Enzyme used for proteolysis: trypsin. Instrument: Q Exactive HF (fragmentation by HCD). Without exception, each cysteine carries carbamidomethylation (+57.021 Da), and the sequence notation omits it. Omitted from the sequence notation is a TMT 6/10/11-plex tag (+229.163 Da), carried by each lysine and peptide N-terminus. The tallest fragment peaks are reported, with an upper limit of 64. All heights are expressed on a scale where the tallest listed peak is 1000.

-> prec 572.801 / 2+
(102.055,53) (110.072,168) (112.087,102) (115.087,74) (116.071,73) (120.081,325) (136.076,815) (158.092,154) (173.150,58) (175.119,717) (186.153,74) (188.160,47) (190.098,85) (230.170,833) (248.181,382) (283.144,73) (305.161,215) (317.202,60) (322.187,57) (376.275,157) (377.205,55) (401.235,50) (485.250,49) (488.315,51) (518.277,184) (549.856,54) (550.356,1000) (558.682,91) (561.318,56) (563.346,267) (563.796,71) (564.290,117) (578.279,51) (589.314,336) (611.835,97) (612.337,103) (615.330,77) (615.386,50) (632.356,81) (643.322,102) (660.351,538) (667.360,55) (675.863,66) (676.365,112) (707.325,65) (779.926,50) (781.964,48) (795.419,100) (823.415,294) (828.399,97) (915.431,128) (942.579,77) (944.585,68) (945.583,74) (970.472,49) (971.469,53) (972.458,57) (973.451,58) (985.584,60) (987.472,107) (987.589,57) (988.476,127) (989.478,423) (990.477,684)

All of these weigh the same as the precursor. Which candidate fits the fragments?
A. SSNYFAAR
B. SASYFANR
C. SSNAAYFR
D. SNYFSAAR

C, sequence SSNAAYFR. Matched b and y ions by option: 5 for A, 4 for B, 9 for C and 4 for D.

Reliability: almost certain, 99%
Peak identities: 175.119 y1, 322.187 y2, 485.250 y3, 828.399 y7, 317.202 b1, 518.277 b3, 589.314 b4, 660.351 b5, 823.415 b6, 158.092 y1-NH3, 305.161 y2-NH3, 643.322 b5-NH3, 561.318 a4, 632.356 a5, 795.419 a6, 563.796 precursor-H2O²⁺, 564.290 precursor-NH3²⁺, 112.087 imm(R-NH3), 120.081 imm(F), 136.076 imm(Y), 230.170 intact tag